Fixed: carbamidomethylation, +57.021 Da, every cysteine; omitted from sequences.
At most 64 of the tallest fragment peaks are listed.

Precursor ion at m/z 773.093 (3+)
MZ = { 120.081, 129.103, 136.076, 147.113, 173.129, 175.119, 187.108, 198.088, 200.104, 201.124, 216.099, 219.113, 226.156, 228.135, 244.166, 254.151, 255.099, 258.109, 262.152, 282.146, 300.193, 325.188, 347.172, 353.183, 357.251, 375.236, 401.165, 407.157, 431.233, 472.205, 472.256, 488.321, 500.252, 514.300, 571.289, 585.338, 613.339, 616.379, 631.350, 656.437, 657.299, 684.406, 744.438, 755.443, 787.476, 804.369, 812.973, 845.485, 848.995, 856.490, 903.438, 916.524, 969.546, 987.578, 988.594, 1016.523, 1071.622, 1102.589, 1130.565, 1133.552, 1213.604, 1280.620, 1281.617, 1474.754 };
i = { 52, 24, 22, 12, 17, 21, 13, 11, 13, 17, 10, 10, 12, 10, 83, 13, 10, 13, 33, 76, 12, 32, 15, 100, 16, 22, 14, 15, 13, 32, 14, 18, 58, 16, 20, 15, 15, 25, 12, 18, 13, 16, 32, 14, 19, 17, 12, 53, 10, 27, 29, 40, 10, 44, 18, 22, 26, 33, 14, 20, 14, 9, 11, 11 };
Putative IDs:
1. YDQIHFVLNTVSLMSVLIPK (99%)
Molecular formula: C108H173N25O29S
Calculated mass: 2316.2552 Da
Share of listed intensity explained: 32%
Backbone bonds with an ion: 11 of 19
Source protein: ORM1-like protein 3 (ORMDL3, Q8N138)
Species: Homo sapiens
Neutral mass: 2316.257 Da
Assigned peaks: y2 = 244.17, b8-NH3++ = 500.25, immonium F = 120.08, b7 = 903.44, y1-H2O = 129.10, b8 = 1016.52, immonium Y = 136.08, y7 = 787.48, y6 = 656.44, b6 = 804.37, y3 = 357.25, b3 = 407.16, b9 = 1130.57, b10-H2O = 1213.60, int. VSLM = 431.23, b5 = 657.30, y2-H2O = 226.16, y1 = 147.11, int. VSL = 300.19

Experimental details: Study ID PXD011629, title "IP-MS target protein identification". The enzyme used for digestion was trypsin. Note that fragmentation was by HCD.